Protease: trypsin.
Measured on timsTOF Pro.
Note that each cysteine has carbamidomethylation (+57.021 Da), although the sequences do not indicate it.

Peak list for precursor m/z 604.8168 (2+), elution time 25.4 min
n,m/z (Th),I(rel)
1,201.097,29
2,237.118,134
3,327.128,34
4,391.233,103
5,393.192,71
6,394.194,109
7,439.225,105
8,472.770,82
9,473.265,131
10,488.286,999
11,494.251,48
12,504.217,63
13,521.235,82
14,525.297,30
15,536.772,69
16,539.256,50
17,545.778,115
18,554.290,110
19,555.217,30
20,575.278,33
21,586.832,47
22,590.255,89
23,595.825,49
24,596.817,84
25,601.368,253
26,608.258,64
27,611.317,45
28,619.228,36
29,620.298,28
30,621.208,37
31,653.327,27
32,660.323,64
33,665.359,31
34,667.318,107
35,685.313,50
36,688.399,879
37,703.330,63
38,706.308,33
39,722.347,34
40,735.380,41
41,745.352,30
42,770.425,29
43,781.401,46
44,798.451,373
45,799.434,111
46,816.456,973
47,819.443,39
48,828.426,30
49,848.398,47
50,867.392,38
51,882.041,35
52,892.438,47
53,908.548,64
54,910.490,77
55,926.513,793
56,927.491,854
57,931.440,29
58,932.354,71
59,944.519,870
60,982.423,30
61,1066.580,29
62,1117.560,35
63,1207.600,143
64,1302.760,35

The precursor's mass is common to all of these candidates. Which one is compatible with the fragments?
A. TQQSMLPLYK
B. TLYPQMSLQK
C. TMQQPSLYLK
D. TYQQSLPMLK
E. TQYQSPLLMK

D, i.e. TYQQSLPMLK.

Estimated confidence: secure, 99%
Fragment assignments: {"y3": 391.23, "y4": 488.29, "y5": 601.37, "y6": 688.40, "y7": 816.46, "y8": 944.52, "y9²⁺": 554.29, "b4": 521.24, "b5": 608.26, "y7-H2O": 798.45, "y7-NH3": 799.43, "y8-H2O": 926.51, "y8-NH3": 927.49, "y9-NH3²⁺": 545.78, "b5-H2O": 590.26, "b6-H2O": 703.33, "a2": 237.12}